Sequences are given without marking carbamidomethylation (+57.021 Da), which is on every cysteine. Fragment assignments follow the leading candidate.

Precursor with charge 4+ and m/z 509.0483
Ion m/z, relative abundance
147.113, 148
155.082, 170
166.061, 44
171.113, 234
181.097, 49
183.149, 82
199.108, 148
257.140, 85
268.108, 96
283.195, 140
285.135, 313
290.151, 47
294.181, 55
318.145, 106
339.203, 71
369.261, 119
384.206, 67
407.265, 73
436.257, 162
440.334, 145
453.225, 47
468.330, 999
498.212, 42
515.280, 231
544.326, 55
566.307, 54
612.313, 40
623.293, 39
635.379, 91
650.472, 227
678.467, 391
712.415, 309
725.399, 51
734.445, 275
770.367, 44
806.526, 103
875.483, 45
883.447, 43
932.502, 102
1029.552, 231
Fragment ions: y1 (147.113) | internal-PG (155.082) | internal-PT-CO (171.113) | internal-PT-H2O (181.097) | internal-PT (199.108) | b5++ (283.195) | internal-PGY (318.145) | internal-PIQ (339.203) | b3 (369.261) | y3 (407.265) | internal-PIQP (436.257) | a4 (440.334) | internal-PAHF (453.225) | b4 (468.330) | y9++ (515.280) | y4 (544.326) | internal-PAHFI (566.307) | internal-PGYPAH (623.293) | a6 (650.472) | b6 (678.467) | y6 (712.415) | b7 (806.526) | y7 (875.483) | y8 (932.502) | y9 (1029.552)
ID: RVIVPIQPTPGYPAHFIK [99%]
PTMs: none
Monoisotopic mass: 2032.1622 Da
Bonds covered: 12 of 17
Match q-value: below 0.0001
Protein match: Uncharacterized protein (LtaPh_0302100, A0A640K950)
Protein positions: 197-214
Measured neutral mass: 2032.164 Da
Residues the ladder does not order: R1-I3, P8-T9, P13-A14, F16-I17
Apparently also in the isolation window: FHVVELFK (2+, m/z 509.79): b2 (285.135) | y2 (294.181) | b3 (384.206) | b5 (612.313) | y5 (635.379) | b6 (725.399) | y6 (734.445)

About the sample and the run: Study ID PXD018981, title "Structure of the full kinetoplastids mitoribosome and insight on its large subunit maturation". Organisms in this study: Leishmania tarentolae and Trypanosoma cruzi cruzi. The enzyme used for digestion was trypsin. Instrument of acquisition: Q Exactive.